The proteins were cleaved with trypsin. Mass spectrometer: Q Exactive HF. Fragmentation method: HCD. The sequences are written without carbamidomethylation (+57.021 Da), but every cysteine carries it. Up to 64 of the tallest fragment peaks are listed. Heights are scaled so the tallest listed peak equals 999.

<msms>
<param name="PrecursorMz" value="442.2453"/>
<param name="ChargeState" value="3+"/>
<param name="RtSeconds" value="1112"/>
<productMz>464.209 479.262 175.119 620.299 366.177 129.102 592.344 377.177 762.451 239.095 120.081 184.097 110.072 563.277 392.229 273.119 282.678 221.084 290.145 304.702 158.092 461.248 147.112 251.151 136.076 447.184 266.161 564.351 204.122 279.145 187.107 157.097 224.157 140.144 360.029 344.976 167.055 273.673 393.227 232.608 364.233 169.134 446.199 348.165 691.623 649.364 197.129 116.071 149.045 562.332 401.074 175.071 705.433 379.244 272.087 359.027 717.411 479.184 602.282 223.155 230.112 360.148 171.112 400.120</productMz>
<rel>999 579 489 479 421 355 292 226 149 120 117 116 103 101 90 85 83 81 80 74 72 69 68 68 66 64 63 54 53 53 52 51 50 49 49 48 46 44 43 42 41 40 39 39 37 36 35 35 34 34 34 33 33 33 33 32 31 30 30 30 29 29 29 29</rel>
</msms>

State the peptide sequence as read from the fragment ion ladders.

Given a precursor m/z of 442.2453 and a charge of 3+, the neutral mass equals 1323.714 Da.

y series, C-terminal end first, starting from the mass of water plus a proton (19.018):
y1 175.119: +156.101 = R
y2 290.145: +115.026 = D
y3 377.177: +87.032 = S
y4 464.209: +87.032 = S
y5 563.277: +99.068 = V
y6 620.299: +57.022 = G
Difference between MH+ and the last y ion: 704.42 = a gap that this step does not resolve

The b series is read from the N-terminus and starts from a proton (1.007):
b 366.177: +365.170 = a gap that this step does not resolve
b 479.262: +113.085 = L/I
b 592.344: +113.082 = L/I
b 705.433: +113.089 = L/I
b 762.451: +57.018 = G

Sequence with mass gaps: (365.170 Da)LLLGVSSDR. Each L may be isoleucine.

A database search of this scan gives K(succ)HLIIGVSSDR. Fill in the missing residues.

365.170 Da is K(succ)H, whose residues add up to 365.170.
Total: 1323.715 Da calculated, 1323.714 Da from the precursor.

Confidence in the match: very high, 99%
Ion assignments: H immonium (110.072), int GV-CO (129.102), int GV (157.097), y1-NH3 (158.092), int IG (171.112), int SS (175.071), y1 (175.119), int VS (187.107), int HL-CO (223.155), y4(2+) (232.608), int HL (251.151), y2-NH3 (273.119), y2 (290.145), b2-H2O (348.165), y3-NH3 (360.148), int HLI (364.233), b2 (366.177), y3 (377.177), y4-H2O (446.199), y4-NH3 (447.184), b3-H2O (461.248), y4 (464.209), b3 (479.262), y5 (563.277), a4 (564.351), b4 (592.344), y6 (620.299), b5 (705.433), b6 (762.451)